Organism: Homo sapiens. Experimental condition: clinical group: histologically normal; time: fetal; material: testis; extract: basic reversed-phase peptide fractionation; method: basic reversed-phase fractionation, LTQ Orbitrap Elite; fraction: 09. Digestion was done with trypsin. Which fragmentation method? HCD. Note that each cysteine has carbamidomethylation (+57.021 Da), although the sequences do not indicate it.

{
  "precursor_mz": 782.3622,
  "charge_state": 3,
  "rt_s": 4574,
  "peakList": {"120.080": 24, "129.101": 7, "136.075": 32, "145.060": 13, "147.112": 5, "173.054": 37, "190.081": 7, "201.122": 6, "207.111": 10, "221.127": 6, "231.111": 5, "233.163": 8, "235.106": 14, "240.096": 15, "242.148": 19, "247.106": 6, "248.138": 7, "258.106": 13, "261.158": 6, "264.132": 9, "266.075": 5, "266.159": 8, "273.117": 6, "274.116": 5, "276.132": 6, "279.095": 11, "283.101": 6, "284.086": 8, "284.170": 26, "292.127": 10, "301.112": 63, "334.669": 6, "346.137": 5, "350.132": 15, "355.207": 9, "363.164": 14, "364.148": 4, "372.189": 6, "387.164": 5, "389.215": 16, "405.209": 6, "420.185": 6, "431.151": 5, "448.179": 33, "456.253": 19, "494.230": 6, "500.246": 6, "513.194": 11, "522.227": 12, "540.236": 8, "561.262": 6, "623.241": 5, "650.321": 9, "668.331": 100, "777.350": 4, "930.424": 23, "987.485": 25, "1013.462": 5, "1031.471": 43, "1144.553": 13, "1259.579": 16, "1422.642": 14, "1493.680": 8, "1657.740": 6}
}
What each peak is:
| m/z | ion |
|---|---|
| 147.112 | y1 +K |
| 284.170 | y2 +H |
| 355.207 | y3 +A |
| 456.253 | y4 +T |
| 668.331 | y6 +PD |
| 334.669 | y6++ |
| 930.424 | y8 +FD |
| 1031.471 | y9 +T |
| 1144.553 | y10 +I |
| 1259.579 | y11 +D |
| 1422.642 | y12 +Y |
| 1493.680 | y13 +A |
| 173.054 | b1 +(carb)-E |
| 301.112 | b2 +Q |
| 448.179 | b3 +F |
| 561.262 | b4 +L |
| 129.101 | y1-H2O |
| 266.159 | y2-H2O |
| 650.321 | y6-H2O |
| 1013.462 | y9-H2O |
| 283.101 | b2-H2O |
| 284.086 | b2-NH3 |
| 431.151 | b3-NH3 |
| 145.060 | a1 |
| 273.117 | a2 |
| 420.185 | a3 |
| 207.111 | internal YA-CO |
| 233.163 | internal FL-CO |
| 235.106 | internal YA |
| 242.148 | internal LQ |
| 248.138 | internal QF-CO |
| 261.158 | internal FL |
| 264.132 | internal QY-CO |
| 276.132 | internal QF |
| 279.095 | internal YD |
| 292.127 | internal QY |
| 346.137 | internal TFD-H2O |
| 350.132 | internal AYD |
| 363.164 | internal QYA |
| 364.148 | internal TFD |
| 389.215 | internal QFL |
| 405.209 | internal LQY |
| 513.194 | internal YAYD |
| 522.227 | internal PDTAH |
| 120.080 | imm. F |
| 136.075 | imm. Y |
Peptide: (carb)-EQFLQYAYDITFDPDTAHK [99%]
PTMs: carbamylation on the N-terminus
Precursor error: -0.0 ppm